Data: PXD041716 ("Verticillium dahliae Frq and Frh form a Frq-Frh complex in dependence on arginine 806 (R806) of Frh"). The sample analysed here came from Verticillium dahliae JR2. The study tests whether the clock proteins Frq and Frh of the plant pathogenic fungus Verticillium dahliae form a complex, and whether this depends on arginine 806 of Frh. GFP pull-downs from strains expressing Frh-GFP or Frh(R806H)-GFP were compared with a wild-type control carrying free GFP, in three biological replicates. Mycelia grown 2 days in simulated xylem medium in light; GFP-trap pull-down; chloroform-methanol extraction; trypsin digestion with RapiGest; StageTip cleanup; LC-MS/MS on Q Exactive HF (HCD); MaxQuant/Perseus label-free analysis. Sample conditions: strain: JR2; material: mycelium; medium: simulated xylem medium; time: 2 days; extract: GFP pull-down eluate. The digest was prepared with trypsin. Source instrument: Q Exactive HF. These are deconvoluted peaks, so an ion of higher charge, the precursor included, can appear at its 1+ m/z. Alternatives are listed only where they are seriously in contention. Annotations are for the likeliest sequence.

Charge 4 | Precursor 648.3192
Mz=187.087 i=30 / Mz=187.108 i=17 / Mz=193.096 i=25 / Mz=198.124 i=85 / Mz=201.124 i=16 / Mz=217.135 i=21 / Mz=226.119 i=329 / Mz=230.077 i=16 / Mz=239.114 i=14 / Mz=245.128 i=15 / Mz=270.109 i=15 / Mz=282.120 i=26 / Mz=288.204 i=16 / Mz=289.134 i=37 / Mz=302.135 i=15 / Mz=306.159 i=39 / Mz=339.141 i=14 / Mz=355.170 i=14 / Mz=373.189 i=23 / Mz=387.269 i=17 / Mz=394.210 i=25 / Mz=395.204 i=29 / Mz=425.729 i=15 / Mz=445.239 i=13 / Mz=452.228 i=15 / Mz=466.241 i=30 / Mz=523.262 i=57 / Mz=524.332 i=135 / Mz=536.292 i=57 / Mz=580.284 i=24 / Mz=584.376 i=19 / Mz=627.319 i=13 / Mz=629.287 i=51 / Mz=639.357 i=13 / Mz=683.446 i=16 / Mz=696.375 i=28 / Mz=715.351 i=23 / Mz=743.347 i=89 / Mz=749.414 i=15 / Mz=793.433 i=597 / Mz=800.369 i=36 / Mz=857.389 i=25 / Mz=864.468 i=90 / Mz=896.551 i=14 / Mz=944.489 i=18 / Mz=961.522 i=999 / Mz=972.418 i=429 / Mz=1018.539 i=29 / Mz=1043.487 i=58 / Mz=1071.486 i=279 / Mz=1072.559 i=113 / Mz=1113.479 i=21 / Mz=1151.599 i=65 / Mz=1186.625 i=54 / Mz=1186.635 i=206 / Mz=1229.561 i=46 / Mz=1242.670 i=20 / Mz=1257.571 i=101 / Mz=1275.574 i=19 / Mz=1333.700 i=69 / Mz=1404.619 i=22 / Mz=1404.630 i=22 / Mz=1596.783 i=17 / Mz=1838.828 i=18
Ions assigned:
mz,ion
198.124,internal-PQ-CO
217.135,internal-FP-CO
226.119,internal-PQ
230.077,internal-GGD
245.128,internal-FP
270.109,internal-PGD
288.204,y(2)
339.141,b(3)
373.189,internal-FPQ
387.269,y(3)
394.210,internal-PQPA
445.239,y(12)+++
452.228,b(4)
523.262,b(5)
524.332,y(4)
536.292,y(10)-H2O++
580.284,b(6)
629.287,b(12)++
639.357,y(5)
696.375,y(6)
715.351,a(7)
743.347,b(7)
793.433,y(7)
800.369,b(8)
857.389,b(9)
864.468,y(8)
944.489,y(9)-NH3
961.522,y(9)
972.418,b(10)
1043.487,a(11)
1071.486,b(11)
1072.559,y(10)-NH3
1186.635,y(11)
1257.571,b(12)
1333.700,y(12)
1404.630,b(13)
ID: (+57.02)-SGHLAGYGGDVWFPQPAPGDHVLR [very weak, 35%]; SGH(+57.02)LAGYGGDVWFPQPAPGDHVLR [very weak, 25%]; something else [weak, 40%]
The peaks do not settle the modification site.
Precursor neutral mass: 2589.248 Da